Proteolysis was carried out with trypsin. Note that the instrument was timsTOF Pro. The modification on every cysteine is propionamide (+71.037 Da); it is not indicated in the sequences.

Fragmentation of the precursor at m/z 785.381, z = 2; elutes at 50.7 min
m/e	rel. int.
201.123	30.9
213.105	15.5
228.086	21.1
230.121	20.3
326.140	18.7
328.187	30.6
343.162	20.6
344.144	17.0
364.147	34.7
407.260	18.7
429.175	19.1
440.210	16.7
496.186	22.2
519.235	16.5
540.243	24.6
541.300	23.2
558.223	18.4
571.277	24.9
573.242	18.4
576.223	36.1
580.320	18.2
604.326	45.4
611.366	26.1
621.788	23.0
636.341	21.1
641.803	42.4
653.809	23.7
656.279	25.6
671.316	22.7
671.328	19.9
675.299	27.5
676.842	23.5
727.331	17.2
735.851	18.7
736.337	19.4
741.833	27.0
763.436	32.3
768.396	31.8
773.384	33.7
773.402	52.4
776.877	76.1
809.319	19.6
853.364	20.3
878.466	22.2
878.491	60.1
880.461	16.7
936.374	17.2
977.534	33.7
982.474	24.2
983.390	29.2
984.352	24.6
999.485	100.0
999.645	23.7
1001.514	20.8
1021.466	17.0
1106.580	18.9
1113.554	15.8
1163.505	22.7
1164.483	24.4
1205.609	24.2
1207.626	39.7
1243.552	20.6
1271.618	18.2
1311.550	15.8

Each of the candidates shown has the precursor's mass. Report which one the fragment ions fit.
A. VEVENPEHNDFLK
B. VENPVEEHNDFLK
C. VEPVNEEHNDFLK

Option A.

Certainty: 0.99
Fragment ions: y3 (407.260) | y5 (636.341) | y6 (773.402) | y8 (999.485) | y9 (1113.554) | y10++ (621.788) | y11++ (671.328) | y12++ (735.851) | b3 (328.187) | b5 (571.277) | b10 (1163.505) | y8-NH3 (982.474) | y12-NH3++ (727.331) | b10-H2O++ (573.242) | a2 (201.123) | precursor-NH3++ (776.877) | int VEN (343.162)